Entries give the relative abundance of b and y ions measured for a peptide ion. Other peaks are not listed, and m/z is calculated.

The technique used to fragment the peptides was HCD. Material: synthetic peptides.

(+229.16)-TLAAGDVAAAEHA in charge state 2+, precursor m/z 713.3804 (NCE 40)
(227.114 640) <y2>
(331.218 200) <b1>
(356.156 80) <y3>
(427.194 50) <y4>
(444.302 170) <b2>
(498.231 30) <y5>
(515.339 350) <b3>
(586.376 190) <b4>
(643.398 110) <b5>
(758.425 1000) <b6>
(857.493 260) <b7>
(928.530 280) <b8>
(999.567 200) <b9>
(1070.604 70) <b10>
(1199.647 40) <b11>

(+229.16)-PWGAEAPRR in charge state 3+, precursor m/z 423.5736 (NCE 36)
(175.119 1000) <y1>
(214.640 110) <y3++>
(250.159 530) <y4++>
(314.680 20) <y5++>
(331.220 10) <y2>
(350.198 20) <y6++>
(378.709 50) <y7++>
(428.273 110) <y3>
(471.749 80) <y8++>
(499.310 100) <y4>
(513.302 100) <b2>
(570.324 930) <b3>
(628.353 40) <y5>
(641.361 360) <b4>
(699.390 30) <y6>
(756.411 130) <y7>
(770.403 260) <b5>
(841.441 40) <b6>
(942.490 100) <y8>

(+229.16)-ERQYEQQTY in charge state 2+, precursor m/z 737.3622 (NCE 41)
(182.081 697) <y1>
(283.129 273) <y2>
(359.213 273) <b1>
(403.722 197) <b4++>
(468.243 1000) <b5++>
(515.314 455) <b2>
(532.272 864) <b6++>
(596.301 530) <b7++>
(643.372 151) <b3>
(646.825 76) <b8++>
(806.436 151) <b4>
(935.478 894) <b5>
(1063.537 455) <b6>
(1115.512 91) <y8>
(1191.596 91) <b7>

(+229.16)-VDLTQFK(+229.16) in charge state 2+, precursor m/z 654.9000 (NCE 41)
(329.239 230) <b1>
(376.276 300) <y1>
(444.266 1000) <b2>
(523.344 290) <y2>
(557.350 250) <b3>
(651.403 160) <y3>
(658.397 210) <b4>
(752.450 160) <y4>
(786.456 190) <b5>
(865.534 130) <y5>
(933.524 50) <b6>
(980.561 120) <y6>

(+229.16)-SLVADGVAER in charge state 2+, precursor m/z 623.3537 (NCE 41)
(175.119 730) <y1>
(304.162 50) <y2>
(317.202 390) <b1>
(359.180 20) <y7++>
(375.199 50) <y3>
(430.286 370) <b2>
(474.267 20) <y4>
(529.355 310) <b3>
(531.289 1000) <y5>
(600.392 120) <b4>
(646.315 40) <y6>
(715.419 260) <b5>
(717.353 70) <y7>
(772.440 350) <b6>
(816.421 60) <y8>
(871.509 70) <b7>
(929.505 40) <y9>
(942.546 30) <b8>

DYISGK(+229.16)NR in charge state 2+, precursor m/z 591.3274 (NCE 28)
(175.119 130) <y1>
(279.098 140) <b2>
(352.224 20) <y4++>
(392.182 40) <b3>
(395.740 50) <y5++>
(452.282 70) <y6++>
(479.214 10) <b4>
(533.814 1000) <y7++>
(703.441 20) <y4>
(790.473 110) <y5>
(893.493 30) <b6>
(903.557 40) <y6>
(1007.536 60) <b7>

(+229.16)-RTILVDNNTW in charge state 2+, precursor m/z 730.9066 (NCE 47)
(205.097 360) <y1>
(306.145 90) <y2>
(386.271 280) <b1>
(406.781 150) <b5++>
(464.295 1000) <b6++>
(487.319 110) <b2>
(521.316 200) <b7++>
(600.403 290) <b3>
(713.487 480) <b4>
(812.556 130) <b5>
(927.582 700) <b6>
(1041.625 150) <b7>
(1155.668 60) <b8>

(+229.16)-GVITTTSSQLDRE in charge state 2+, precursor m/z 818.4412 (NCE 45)
(148.060 40) <y1>
(287.192 1000) <b1>
(304.162 920) <y2>
(386.260 900) <b2>
(419.188 40) <y3>
(499.344 500) <b3>
(532.273 40) <y4>
(600.392 310) <b4>
(660.331 40) <y5>
(701.440 150) <b5>
(747.363 50) <y6>
(802.487 110) <b6>
(834.395 50) <y7>
(889.519 60) <b7>
(935.443 40) <y8>
(976.551 30) <b8>
(1036.491 50) <y9>
(1104.610 30) <b9>
(1137.538 70) <y10>
(1332.721 40) <b11>
(1349.691 50) <y12>

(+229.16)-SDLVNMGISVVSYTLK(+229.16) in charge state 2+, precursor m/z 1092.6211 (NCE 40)
(317.202 90) <b1>
(376.276 460) <y1>
(432.229 1000) <b2>
(489.360 160) <y2>
(545.313 460) <b3>
(590.407 160) <y3>
(644.382 360) <b4>
(753.471 90) <y4>
(758.425 330) <b5>
(840.503 170) <y5>
(889.465 110) <b6>
(939.571 100) <y6>
(946.487 230) <b7>
(1059.571 70) <b8>
(1125.672 40) <y8>
(1146.603 80) <b9>

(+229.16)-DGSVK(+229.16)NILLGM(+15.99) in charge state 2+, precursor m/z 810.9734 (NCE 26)
(166.053 20) <y1>
(223.075 40) <y2>
(336.159 40) <y3>
(345.197 100) <b1>
(449.243 40) <y4>
(473.292 10) <b5++>
(489.251 10) <b3>
(530.314 40) <b6++>
(562.327 10) <y5>
(586.856 210) <b7++>
(588.319 30) <b4>
(643.398 590) <b8++>
(699.940 1000) <b9++>
(728.450 400) <b10++>
(945.577 30) <b5>
(1033.628 30) <y7>
(1059.620 30) <b6>
(1132.696 10) <y8>
(1172.704 50) <b7>
(1276.750 80) <y10>
(1285.788 60) <b8>
(1398.872 30) <b9>
(1455.894 10) <b10>

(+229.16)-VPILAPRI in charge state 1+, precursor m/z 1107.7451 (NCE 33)
(329.239 830) <b1>
(385.256 360) <y3>
(426.291 100) <b2>
(456.293 140) <y4>
(539.375 470) <b3>
(569.377 130) <y5>
(652.460 800) <b4>
(723.497 1000) <b5>
(779.514 330) <y7>
(976.651 220) <b7>

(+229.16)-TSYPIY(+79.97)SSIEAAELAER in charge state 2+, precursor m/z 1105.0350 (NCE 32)
(175.119 420) <y1>
(304.162 80) <y2>
(331.218 320) <b1>
(375.199 110) <y3>
(418.250 580) <b2>
(488.283 200) <y4>
(581.313 1000) <b3>
(617.325 70) <y5>
(678.366 30) <b4>
(688.362 90) <y6>
(759.400 160) <y7>
(791.450 90) <b5>
(814.882 60) <y14++>
(888.442 90) <y8>
(1034.480 90) <b6>
(1088.558 80) <y10>
(1121.512 30) <b7>
(1175.590 120) <y11>
(1321.628 40) <b9>
(1418.620 60) <y12>
(1450.670 70) <b10>
(1521.708 40) <b11>
(1628.757 370) <y14>